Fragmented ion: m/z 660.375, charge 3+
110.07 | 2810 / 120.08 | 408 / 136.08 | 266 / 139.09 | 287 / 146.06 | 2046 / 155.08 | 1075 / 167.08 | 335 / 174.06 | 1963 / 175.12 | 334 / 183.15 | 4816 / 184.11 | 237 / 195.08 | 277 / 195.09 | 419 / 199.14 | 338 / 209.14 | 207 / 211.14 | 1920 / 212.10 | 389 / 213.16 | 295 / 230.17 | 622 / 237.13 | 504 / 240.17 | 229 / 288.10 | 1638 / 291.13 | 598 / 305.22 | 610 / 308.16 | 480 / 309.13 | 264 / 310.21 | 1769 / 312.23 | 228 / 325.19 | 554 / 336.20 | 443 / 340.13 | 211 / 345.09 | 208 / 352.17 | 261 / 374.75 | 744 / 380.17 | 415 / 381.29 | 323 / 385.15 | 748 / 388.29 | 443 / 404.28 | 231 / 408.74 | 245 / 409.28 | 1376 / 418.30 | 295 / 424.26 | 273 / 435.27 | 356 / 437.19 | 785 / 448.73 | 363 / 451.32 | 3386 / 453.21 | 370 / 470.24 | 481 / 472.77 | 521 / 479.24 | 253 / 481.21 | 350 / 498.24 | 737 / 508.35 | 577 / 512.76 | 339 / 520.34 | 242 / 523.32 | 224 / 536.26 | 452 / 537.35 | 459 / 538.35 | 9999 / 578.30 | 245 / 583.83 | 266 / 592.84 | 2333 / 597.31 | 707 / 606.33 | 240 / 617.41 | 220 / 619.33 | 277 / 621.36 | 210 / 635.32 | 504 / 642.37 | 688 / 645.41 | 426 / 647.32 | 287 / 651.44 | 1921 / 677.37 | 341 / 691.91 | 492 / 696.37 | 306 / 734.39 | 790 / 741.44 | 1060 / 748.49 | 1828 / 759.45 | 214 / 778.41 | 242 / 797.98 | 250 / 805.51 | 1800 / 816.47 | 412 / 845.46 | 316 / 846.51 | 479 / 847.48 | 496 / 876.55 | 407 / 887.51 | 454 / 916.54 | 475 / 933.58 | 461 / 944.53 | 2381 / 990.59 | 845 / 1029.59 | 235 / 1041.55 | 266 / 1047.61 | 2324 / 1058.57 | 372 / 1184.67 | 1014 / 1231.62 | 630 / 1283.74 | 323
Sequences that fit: {"[Acetyl]-MNPIVVVHGGGAGPISK[TMTpro]": "99%"}
Mods: acetylation on the N-terminus and a TMTpro tag on K17; Chemical formula: C82[13C]7H148N22[15N]2O24S; Monoisotopic mass: 1978.0995 Da; From protein: Isoaspartyl peptidase/L-asparaginase (ASRGL1, Q7L266); Protein positions: 1-17; Species: Homo sapiens
Labelled peaks: 110.07 imm(H), 146.06 a1, 155.08 int. GP, 174.06 b1, 183.15 int. PI-CO, 184.11 int. NP-CO, 195.09 int. HG, 199.14 int. VV, 209.14 int. VH-CO, 211.14 int. PI, 212.10 int. NP, 213.16 int. IV, 237.13 int. VH, 288.10 b2, 305.22 tag ion, 309.13 int. HGGG, 310.21 int. PIV, 312.23 int. IVV, 325.19 int. NPI, 336.20 int. VVH, 374.75 y4++, 385.15 b3, 409.28 int. PIVV, 424.26 int. NPIV, 435.27 int. VVVH, 451.32 y1, 470.24 a4, 481.21 b4-NH3, 498.24 b4, 508.35 int. PIVVV, 520.34 y2-H2O, 538.35 y2, 583.83 y10-H2O++, 592.84 y10++, 597.31 b5, 642.37 y11++, 645.41 int. PIVVVH, 651.44 y3, 691.91 y12++, 696.37 b6, 741.44 y13++, 748.49 y4, 778.41 b7-NH3, 797.98 y14++, 805.51 y5, 846.51 y15++, 876.55 y6, 916.54 y7-NH3, 990.59 y8, 1029.59 y9-H2O, 1047.61 y9, 1184.67 y10, 1231.62 b13, 1283.74 y11

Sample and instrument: Sample origin: Homo sapiens. Sample details: material: cells. The protein sample was treated with trypsin for digestion. Which fragmentation method? HCD.